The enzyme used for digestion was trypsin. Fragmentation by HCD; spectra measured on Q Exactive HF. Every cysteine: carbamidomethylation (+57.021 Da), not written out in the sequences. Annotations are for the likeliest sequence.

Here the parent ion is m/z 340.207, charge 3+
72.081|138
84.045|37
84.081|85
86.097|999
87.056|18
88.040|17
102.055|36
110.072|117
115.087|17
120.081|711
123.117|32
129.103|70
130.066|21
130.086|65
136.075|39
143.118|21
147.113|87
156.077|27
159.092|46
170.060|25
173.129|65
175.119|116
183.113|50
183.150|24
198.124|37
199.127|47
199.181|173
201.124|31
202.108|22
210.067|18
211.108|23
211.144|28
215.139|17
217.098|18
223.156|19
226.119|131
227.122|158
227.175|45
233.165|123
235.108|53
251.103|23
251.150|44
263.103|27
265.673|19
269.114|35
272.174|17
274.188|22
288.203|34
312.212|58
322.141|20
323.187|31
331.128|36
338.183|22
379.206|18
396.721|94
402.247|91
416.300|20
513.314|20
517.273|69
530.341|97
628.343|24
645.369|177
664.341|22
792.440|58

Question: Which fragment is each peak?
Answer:
  147.11 y1
  416.30 y3
  530.34 y4
  265.67 y4(2+)
  645.37 y5
  323.19 y5(2+)
  792.44 y6
  396.72 y6(2+)
  227.18 b2
  129.10 y1-H2O
  130.09 y1-NH3
  513.31 y4-NH3
  628.34 y5-NH3
  199.18 a2
  235.11 internal FD-CO
  263.10 internal FD
  84.08 imm. K-NH3
  86.10 imm. L/I
  87.06 imm. N
  88.04 imm. D
  120.08 imm. F

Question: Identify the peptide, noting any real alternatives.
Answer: LLFDNLRK
ID confidence: 99%

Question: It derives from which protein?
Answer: Cation-transporting P-type ATPase N-terminal domain-containing protein (catp-3, O16331, Caenorhabditis elegans), residues 799 to 806; it is shared, with other genes numbering 1.

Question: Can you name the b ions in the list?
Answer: b2.

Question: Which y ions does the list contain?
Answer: y1, y3, y4, y5 and y6.

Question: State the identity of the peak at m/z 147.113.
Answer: m/z 147.113 = y1; the last residue (K), charge 1+.